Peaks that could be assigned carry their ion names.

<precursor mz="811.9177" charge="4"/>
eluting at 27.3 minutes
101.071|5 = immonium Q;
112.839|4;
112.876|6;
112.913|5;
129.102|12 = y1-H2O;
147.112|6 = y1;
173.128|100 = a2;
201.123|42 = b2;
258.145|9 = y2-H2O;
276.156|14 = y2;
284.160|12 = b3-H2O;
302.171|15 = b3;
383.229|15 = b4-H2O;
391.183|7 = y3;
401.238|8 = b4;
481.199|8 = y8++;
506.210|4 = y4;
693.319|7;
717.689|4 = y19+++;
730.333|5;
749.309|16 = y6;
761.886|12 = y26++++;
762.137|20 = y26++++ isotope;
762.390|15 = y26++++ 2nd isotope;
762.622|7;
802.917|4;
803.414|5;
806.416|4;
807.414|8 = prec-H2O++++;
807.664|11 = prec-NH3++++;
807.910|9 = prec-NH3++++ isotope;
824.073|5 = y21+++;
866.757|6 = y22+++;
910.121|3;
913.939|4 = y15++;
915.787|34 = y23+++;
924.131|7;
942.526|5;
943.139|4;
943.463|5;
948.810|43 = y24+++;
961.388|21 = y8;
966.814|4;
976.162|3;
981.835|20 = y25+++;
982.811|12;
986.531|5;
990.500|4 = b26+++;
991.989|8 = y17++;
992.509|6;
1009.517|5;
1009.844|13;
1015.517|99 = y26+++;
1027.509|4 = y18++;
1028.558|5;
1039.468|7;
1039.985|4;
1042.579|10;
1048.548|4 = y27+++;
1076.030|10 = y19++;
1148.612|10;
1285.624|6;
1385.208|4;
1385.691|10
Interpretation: TVTVVFQRYPAGVKERQPNIPDGWDDEK (confidence 99%)
Mods: none | Elemental formula: C145H222N40O45 | Mass error: +3.2 ppm | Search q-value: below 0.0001 | Protein match: exo-alpha-sialidase (Amuc_0625, B2UPI5) | Taxon: Akkermansia muciniphila | Measured neutral mass: 3243.642 Da | Order taken from the database: R8-Y9, G12-V13, K14-I20, P21-D22, G23-W24

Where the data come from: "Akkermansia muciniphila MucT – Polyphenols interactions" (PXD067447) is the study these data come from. The sample was sourced from Akkermansia muciniphila ATCC BAA-835. Conditions of this sample: strain: MucT (ATCC BAA-835); material: cells; medium: basal medium; treatment: vehicle control; time: 12 h. Digest: trypsin. MS2 spectra: HCD, acquired on Orbitrap Exploris 480.